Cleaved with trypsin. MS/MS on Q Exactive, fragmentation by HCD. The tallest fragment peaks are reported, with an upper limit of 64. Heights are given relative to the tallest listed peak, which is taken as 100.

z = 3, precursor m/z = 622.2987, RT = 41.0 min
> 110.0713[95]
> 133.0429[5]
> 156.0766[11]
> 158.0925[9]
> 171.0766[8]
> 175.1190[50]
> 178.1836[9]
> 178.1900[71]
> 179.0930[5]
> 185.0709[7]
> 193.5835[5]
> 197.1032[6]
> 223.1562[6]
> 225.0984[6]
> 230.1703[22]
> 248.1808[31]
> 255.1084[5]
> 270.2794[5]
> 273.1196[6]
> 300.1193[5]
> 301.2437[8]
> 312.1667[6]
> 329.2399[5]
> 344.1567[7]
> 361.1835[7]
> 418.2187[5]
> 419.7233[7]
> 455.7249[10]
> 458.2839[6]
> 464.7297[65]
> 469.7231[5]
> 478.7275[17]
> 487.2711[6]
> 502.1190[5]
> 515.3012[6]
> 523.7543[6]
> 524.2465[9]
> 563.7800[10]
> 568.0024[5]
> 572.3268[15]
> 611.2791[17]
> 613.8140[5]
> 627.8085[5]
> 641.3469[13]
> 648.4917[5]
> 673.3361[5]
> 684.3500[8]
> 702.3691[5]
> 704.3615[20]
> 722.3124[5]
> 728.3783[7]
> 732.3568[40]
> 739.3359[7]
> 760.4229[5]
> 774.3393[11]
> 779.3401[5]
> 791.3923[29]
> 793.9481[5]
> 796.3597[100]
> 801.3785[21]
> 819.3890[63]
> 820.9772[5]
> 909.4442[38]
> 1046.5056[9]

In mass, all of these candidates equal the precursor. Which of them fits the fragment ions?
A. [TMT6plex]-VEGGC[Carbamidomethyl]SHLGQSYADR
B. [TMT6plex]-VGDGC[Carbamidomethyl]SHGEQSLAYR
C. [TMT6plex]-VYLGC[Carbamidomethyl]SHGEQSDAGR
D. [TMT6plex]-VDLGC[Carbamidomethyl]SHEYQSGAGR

A ([TMT6plex]-VEGGC[Carbamidomethyl]SHLGQSYADR).

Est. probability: 99%
Interpreted peaks: 796.36: y7, 110.07: immonium H, 819.39: b6, 175.12: y1, 732.36: b5, 909.44: y8, 791.39: a6, 230.17: tag ion, 801.38: b6-H2O, 704.36: a5, 478.73: b7 2+, 611.28: y5, 572.33: b4, 563.78: b9 2+, 524.25: y4, 1046.51: y9, 158.09: y1-NH3, 301.24: a1, 344.16: y3-NH3, 361.18: y3, 739.34: y6, 225.10: int SH, 197.10: int SH-CO, 523.75: y9 2+, 273.12: y2-NH3, 515.30: b3, 458.28: b2, 133.04: immonium C(cam), 329.24: b1, 722.31: y6-NH3, 627.81: b10 2+, 469.72: b7-H2O 2+, 779.34: y7-NH3